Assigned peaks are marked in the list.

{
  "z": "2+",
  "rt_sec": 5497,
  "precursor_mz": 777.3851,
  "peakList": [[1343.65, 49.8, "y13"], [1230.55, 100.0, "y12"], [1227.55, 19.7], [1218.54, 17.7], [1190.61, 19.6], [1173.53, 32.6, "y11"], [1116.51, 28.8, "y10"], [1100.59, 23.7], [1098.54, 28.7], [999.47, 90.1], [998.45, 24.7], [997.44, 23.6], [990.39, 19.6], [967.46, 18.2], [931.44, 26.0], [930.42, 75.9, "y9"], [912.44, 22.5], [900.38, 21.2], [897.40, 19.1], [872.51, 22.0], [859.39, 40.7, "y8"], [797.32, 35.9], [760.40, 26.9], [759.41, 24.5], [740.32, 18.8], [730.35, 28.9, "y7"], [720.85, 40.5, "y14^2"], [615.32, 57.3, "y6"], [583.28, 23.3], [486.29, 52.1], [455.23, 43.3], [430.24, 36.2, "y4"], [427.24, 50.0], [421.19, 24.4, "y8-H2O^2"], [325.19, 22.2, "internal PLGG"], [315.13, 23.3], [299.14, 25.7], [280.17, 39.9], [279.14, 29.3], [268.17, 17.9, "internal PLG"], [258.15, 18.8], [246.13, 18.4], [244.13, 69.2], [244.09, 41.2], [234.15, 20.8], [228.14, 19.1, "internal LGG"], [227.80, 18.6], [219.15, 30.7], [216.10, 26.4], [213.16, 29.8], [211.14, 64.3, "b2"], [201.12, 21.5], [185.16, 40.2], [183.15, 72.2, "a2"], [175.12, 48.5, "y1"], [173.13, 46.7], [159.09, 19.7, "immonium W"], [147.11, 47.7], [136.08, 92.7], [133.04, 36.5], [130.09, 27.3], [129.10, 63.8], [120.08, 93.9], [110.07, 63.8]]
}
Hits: {"LPLGGWAEDGQPASR": 0.99}
Intensity explained: 33%
Bond coverage: 11 of 14
Observed mass: 1552.756 Da
Residues whose order the peaks leave open: G10-Q11, P12-S14

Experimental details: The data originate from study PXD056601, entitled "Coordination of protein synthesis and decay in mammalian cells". This one is from Mus musculus. The enzyme used for digestion was trypsin. The spectra come from Orbitrap Exploris 480, and fragmentation was by HCD.